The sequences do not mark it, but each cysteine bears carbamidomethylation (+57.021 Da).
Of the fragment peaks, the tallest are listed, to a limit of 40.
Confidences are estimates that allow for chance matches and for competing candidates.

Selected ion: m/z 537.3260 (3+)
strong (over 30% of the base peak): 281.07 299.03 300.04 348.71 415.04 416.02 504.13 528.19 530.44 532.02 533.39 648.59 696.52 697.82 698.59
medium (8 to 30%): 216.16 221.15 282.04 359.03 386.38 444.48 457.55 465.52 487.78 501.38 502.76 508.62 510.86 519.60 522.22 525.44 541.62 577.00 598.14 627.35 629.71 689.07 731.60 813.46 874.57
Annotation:
216.16 b2
348.71 y8(2+)
386.38 y4
457.55 y5
501.38 a5
508.62 y15(3+)
528.19 y6
541.62 y11(2+)
598.14 y12(2+)
648.59 y13(2+)
696.52 y8
697.82 y14(2+)
Likeliest peptide: SKVTIKEKPAAAPAAK, confident
Molecular formula: C72H128N20O21
Precursor mass error: -0.1 ppm
Cleavages seen: 9 of 15
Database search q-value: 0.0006
Protein: Titin (TTN, A0ABM5EUM0)
Protein's organism: Pogona vitticeps
Observed mass: 1608.956 Da
Residues whose order the peaks leave open: K6-K8, P9-A10, P13-K16

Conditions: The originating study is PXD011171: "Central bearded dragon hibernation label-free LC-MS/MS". Sample source (organism): Pogona vitticeps. The digestion used trypsin. The spectra were recorded on Orbitrap Fusion Lumos. Fragments were measured at unit resolution, so match them within 0.5 m/z.